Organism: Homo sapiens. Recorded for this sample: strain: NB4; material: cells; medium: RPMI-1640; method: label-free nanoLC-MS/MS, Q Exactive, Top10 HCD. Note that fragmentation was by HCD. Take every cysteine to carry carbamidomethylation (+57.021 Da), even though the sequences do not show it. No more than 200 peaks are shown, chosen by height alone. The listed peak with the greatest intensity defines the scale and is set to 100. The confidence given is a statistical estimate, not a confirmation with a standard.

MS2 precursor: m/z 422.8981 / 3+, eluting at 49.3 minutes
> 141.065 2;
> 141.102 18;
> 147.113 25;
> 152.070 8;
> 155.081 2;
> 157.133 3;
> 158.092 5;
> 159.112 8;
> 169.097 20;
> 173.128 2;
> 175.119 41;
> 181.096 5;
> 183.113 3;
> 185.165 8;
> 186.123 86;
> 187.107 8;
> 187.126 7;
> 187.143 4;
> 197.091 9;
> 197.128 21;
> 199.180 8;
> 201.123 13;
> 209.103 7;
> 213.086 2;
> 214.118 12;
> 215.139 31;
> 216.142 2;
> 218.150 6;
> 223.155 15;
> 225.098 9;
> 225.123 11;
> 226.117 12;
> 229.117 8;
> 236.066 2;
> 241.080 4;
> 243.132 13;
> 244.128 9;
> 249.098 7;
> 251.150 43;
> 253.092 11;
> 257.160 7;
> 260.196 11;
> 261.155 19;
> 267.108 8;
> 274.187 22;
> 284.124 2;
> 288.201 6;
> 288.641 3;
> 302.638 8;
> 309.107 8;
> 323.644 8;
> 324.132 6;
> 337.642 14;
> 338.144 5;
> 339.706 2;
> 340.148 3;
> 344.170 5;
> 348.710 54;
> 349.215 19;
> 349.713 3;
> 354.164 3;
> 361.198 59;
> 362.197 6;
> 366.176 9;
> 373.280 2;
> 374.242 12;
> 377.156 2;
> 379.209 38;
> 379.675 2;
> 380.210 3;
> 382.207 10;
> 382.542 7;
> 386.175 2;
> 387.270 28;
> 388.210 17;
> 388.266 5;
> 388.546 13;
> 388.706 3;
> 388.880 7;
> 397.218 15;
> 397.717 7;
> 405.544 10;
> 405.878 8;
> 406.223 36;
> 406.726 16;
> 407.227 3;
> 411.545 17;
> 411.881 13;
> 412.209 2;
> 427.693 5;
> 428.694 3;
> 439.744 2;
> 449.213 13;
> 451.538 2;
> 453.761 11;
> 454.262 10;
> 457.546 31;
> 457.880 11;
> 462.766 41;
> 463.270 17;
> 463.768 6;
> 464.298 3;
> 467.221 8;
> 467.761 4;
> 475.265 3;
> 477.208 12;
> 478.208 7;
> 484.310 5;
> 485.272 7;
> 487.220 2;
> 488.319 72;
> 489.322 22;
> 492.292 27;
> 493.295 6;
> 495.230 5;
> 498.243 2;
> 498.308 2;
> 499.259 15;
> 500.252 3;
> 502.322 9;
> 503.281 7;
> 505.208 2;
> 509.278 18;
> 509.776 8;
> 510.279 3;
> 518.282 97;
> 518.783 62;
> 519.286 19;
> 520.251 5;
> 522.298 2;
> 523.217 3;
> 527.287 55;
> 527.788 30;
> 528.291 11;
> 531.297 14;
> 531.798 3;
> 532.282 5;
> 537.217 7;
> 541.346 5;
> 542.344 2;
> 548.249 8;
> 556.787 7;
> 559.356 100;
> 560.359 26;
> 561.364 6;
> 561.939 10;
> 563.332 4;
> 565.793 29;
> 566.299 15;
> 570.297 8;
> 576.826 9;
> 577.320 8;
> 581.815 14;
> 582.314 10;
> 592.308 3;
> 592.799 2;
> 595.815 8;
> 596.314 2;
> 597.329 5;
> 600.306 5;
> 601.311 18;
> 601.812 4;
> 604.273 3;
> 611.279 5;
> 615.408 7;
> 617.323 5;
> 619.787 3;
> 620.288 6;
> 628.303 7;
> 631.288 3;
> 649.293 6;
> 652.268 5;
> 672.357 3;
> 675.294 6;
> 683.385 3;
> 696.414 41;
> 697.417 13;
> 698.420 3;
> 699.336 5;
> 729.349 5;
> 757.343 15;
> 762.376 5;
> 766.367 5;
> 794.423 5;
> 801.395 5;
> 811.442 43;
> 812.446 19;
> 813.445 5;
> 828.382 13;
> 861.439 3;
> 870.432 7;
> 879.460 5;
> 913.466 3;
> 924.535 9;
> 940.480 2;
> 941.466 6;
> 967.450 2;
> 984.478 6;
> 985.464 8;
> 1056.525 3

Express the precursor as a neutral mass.
The value is 1265.672 Da, the product of (m/z − 1.00728) and 3.

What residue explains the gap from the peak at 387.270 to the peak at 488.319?
The match is threonine (T): gap 101.049, residue mass 101.048.

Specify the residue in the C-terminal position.
Arginine, R.

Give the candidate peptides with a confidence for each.
NVELDHATLVR
Assignment confidence: 99%

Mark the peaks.
559.356 = y5, 518.282 = y9-18^2, 186.123 = a2, 488.319 = y4, 518.783 = y9-18^2 isotope, 527.287 = y9^2, 348.710 = y6^2, 811.442 = y7, 462.766 = y8^2, 696.414 = y6, 175.119 = y1, 406.223 = y7^2, 215.139 = TL internal, 527.788 = y9^2 isotope, 387.270 = y3, 560.359 = y5 isotope, 489.322 = y4 isotope, 274.187 = y2, 197.128 = TL-18 internal, 519.286 = y9-18^2 2nd isotope, 349.215 = y6^2 isotope, 812.446 = y7 isotope, 463.270 = y8^2 isotope, 406.726 = y7^2 isotope, 397.218 = y7-18^2, 697.417 = y6 isotope, 243.132 = EL internal, 201.123 = VE-28 internal, 214.118 = b2, 528.291 = y9^2 2nd isotope, 253.092 = DH internal, 453.761 = y8-18^2, 225.123 = EL-18 internal, 454.262 = y8-18^2 isotope, 366.176 = LDH internal, 197.091 = b2-17, 576.826 = y10^2, 225.098 = DH-28 internal, 229.117 = VE internal, 397.717 = y7-18^2 isotope, 187.126 = a2 isotope, 209.103 = HA internal, 257.160 = y2-17, 463.768 = y8^2 2nd isotope, 324.132 = DHA internal, 561.364 = y5 2nd isotope, 158.092 = y1-17, 541.346 = y5-18, 813.445 = y7 2nd isotope, 187.143 = TL-28 internal, 407.227 = y7^2 2nd isotope, 698.420 = y6 2nd isotope, 542.344 = y5-18 isotope, 339.706 = y6-18^2, 216.142 = TL internal isotope